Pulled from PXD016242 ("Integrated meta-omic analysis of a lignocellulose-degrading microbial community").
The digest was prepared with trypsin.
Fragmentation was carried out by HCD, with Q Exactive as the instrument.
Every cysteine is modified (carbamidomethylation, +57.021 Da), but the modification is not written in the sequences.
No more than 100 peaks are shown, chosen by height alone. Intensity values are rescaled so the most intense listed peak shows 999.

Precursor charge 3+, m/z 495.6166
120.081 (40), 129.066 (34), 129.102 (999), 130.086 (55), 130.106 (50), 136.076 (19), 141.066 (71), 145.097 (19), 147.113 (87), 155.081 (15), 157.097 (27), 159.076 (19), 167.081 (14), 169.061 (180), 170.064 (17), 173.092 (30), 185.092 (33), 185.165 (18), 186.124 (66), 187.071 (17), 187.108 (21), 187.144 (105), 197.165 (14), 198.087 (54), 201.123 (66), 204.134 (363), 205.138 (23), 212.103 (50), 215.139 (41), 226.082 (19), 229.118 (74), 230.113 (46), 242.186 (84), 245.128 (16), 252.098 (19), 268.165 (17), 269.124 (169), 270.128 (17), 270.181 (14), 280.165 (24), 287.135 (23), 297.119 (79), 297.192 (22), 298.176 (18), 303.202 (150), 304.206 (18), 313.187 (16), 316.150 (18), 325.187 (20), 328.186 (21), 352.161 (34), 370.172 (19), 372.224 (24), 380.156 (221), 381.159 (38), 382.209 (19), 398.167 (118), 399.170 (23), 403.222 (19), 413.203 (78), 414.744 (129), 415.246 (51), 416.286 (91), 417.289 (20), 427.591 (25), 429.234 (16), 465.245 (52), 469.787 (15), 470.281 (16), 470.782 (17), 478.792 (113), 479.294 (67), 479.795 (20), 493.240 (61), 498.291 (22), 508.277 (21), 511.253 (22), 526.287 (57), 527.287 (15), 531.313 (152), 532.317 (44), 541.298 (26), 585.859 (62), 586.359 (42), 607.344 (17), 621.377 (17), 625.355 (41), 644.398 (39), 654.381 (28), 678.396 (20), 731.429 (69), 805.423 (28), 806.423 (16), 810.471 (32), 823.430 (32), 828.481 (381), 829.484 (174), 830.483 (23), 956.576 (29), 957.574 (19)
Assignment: EGGATLKPSIDLVGK - 0.99
Mods: none; Formula: C65H113N17O22; Backbone bonds with an ion: 13 of 14; Source protein: Alkyl hydroperoxide reductase C (Cthe_1965, A3DGV4); Neutral mass: 1483.828 Da; Residues whose order the peaks leave open: T5-L6
Marked peaks:
129.066: internal GA
129.102: y1-H2O+
130.086: y1-NH3+
130.106: y1-H2O+ isotope
145.097: internal AT-CO
147.113: y1+
155.081: internal AT-H2O
157.097: internal VG
159.076: a2+
167.081: internal PS-H2O
169.061: b2-H2O+
170.064: b2-H2O+ isotope
173.092: internal AT
185.092: internal PS
186.124: y2-H2O+
187.071: b2+
187.108: y2-NH3+
187.144: internal TL-CO
201.123: internal SI
204.134: y2+
205.138: y2+ isotope
212.103: internal GAT-H2O
215.139: internal TL
226.082: b3-H2O+
229.118: internal ID
230.113: internal GAT
242.186: internal LK
270.181: internal LVG
280.165: internal PSI-H2O
287.135: internal GGAT
297.119: b4-H2O+
298.176: internal PSI
303.202: y3+
304.206: y3+ isotope
313.187: internal KPS
316.150: internal SID
328.186: internal DLV
398.167: b5-H2O+
399.170: b5-H2O+ isotope
413.203: internal PSID
414.744: y8++
415.246: y8++ isotope
416.286: y4+
417.289: y4+ isotope
429.234: internal SIDL
469.787: y9-H2O++
470.281: y9-NH3++
470.782: y9-NH3++ isotope
478.792: y9++
479.294: y9++ isotope
479.795: y9++ 2nd isotope
511.253: b6-H2O+
526.287: internal PSIDL
527.287: internal PSIDL isotope
531.313: y5+
532.317: y5+ isotope
585.859: y11++
586.359: y11++ isotope
621.377: y12++
625.355: internal PSIDLV
644.398: y6+
678.396: y14++
731.429: y7+
810.471: y8-H2O+
823.430: b9-H2O+
828.481: y8+
829.484: y8+ isotope
830.483: y8+ 2nd isotope
956.576: y9+
957.574: y9+ isotope